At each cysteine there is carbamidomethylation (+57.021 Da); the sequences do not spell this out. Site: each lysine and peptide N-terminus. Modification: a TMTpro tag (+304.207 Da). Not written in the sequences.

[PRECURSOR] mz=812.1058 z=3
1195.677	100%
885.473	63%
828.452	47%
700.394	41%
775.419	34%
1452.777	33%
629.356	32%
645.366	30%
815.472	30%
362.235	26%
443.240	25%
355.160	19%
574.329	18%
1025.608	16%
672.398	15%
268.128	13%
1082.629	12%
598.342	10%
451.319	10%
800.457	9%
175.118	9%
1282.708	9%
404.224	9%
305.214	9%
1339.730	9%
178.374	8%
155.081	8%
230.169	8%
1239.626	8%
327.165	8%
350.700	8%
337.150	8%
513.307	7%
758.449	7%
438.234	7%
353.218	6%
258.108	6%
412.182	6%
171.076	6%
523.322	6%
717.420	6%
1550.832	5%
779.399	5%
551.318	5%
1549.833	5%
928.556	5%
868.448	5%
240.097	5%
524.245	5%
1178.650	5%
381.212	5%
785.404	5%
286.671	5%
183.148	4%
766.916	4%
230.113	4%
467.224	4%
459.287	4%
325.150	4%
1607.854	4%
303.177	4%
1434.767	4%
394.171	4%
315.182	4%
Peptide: GPP[+15.9949]GAQGPP[+15.9949]GSP[+15.9949]GPLGIAGLTGAR [0.75]
Assignments: y1 (175.118), y3 (303.177), y4 (404.224), y6 (574.329), y7 (645.366), y8 (758.449), y9 (815.472), y10 (928.556), y11 (1025.608), y11++ (513.307), y12 (1082.629), y13 (1195.677), y13++ (598.342), y14 (1282.708), y15 (1339.730), y16 (1452.777), y17 (1549.833), y17++ (775.419), b1 (362.235), b2 (459.287), b4 (629.356), b5 (700.394), b6 (828.452), b7 (885.473), b11 (1239.626), y13-NH3 (1178.650), y16-H2O (1434.767), b7-NH3 (868.448), a5 (672.398), a6 (800.457), internal GP (155.081), internal P[+15.9949]G (171.076), internal TGA (230.113), internal P[+15.9949]GS-H2O (240.097), internal P[+15.9949]GS (258.108), internal PP[+15.9949]G (268.128), internal GPP[+15.9949]G (325.150), internal PP[+15.9949]GS (355.160), internal P[+15.9949]GPL (381.212), internal P[+15.9949]GPLG (438.234), internal PP[+15.9949]GAQ (467.224), internal PP[+15.9949]GAQG (524.245), internal P[+15.9949]GPLGI (551.318), intact tag (305.214), y17 iso1 (1550.832)

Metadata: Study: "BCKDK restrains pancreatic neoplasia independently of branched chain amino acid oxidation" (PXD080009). Biological source: Mus musculus. The sample: material: pancreas tissue; extract: phosphopeptide enrichment (Fe-NTA). Protein cleavage by trypsin. Setup: Orbitrap Fusion Lumos, HCD.